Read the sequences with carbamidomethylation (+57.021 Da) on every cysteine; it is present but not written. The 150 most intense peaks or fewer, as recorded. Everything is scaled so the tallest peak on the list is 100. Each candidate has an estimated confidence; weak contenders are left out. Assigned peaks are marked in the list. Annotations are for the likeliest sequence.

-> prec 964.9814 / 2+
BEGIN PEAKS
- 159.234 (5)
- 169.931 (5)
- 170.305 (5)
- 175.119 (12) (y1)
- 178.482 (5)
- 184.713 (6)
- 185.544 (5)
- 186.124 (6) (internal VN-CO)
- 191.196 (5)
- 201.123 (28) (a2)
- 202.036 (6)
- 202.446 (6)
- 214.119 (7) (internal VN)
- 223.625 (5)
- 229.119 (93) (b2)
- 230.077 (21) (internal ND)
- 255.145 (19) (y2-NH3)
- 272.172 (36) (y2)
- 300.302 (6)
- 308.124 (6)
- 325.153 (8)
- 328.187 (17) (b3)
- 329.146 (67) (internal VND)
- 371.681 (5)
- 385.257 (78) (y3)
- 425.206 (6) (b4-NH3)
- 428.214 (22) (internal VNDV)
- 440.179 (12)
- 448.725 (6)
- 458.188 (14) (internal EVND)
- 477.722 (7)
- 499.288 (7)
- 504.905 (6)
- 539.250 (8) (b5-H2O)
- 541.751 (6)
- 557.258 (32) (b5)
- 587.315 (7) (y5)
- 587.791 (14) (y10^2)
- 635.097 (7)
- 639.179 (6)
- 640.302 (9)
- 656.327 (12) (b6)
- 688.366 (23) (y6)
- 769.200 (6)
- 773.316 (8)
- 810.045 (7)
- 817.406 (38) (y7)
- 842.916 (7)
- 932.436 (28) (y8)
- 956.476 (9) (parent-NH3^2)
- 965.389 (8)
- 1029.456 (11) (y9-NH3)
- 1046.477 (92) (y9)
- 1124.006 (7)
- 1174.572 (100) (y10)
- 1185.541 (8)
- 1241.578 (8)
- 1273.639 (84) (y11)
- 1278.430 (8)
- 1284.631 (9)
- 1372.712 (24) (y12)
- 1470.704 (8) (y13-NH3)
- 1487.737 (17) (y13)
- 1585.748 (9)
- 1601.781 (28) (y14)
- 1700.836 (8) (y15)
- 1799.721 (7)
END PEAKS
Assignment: VEVNDVVKNDETSDIPR
Confidence: 99%
Mods: none; Theoretical neutral mass: 1927.9487 Da; Precursor error: -0.2 ppm; Source protein: Very long-chain specific acyl-CoA dehydrogenase, mitochondrial (acdh-12, Q19057); Observed mass: 1927.948 Da

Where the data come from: This sample is of Caenorhabditis elegans origin. The sample: strain: syp-4::ha(ie29); gfp::cosa-1(meIs8); genotype: HA-tagged SYP-4, GFP-tagged COSA-1; material: meiotic nuclei from germline; time: young adult (48 hours after L1); medium: peptone-enriched nematode growth medium with E. coli OP50; treatment: bait: anti-HA antibody (SYP-4::HA); extract: anti-HA immunoprecipitation, in-gel digestion. The proteins were cleaved with chymotrypsin.